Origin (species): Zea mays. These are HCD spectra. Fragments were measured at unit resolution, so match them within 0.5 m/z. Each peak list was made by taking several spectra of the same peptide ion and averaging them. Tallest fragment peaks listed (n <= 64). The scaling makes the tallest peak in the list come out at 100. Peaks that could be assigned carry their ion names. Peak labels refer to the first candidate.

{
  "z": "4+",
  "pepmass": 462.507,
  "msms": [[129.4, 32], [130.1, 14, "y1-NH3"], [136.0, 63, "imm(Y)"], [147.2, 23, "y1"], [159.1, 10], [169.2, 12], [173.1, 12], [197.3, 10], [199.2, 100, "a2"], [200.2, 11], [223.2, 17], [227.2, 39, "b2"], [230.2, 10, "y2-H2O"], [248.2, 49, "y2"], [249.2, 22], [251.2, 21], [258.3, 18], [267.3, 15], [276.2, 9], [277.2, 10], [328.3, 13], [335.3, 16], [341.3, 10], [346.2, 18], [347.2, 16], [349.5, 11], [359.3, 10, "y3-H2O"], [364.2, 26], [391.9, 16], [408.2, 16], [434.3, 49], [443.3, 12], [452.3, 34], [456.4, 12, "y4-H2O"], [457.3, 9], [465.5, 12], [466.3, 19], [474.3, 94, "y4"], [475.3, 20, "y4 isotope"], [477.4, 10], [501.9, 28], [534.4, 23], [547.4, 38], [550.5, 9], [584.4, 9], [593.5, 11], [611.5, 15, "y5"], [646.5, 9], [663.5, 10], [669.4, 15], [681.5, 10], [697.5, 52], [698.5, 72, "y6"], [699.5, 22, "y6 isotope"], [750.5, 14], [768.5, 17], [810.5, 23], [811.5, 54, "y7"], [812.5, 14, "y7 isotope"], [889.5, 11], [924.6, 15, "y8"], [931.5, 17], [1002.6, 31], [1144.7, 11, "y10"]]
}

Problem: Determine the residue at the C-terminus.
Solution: K (lysine).

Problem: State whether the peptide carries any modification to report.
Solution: The answer is no.

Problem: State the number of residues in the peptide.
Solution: 16 residues long.

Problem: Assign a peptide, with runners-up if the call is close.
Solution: ILPEHLGYILSHPETK
Confidence in the match: almost certain, 99%
Next best: none found